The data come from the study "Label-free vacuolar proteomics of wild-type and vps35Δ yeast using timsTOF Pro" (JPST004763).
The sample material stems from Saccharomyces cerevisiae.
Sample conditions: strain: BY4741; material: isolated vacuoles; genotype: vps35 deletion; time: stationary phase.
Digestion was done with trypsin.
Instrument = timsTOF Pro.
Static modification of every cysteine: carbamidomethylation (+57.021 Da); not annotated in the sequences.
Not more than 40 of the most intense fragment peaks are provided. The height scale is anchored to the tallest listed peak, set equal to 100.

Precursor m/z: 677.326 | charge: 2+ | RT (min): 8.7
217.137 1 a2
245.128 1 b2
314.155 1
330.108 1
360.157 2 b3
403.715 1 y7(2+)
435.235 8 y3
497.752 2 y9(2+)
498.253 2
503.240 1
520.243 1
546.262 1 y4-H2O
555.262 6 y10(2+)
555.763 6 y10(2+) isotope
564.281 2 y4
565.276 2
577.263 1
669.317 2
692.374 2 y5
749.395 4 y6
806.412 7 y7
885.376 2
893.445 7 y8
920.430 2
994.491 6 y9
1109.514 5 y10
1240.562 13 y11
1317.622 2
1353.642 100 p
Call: LMDTSGGKEPYR (prob. 99%)
Formula: C57H92N16O20S
Theoretical neutral mass: 1352.6395 Da
Explained intensity: 91%
Bond coverage: 9 of 11
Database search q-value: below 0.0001
From protein: Glucosidase 2 subunit alpha (ROT2, P38138)
Position in protein: 283-294
Protein's organism: Saccharomyces cerevisiae
Precursor neutral mass: 1352.637 Da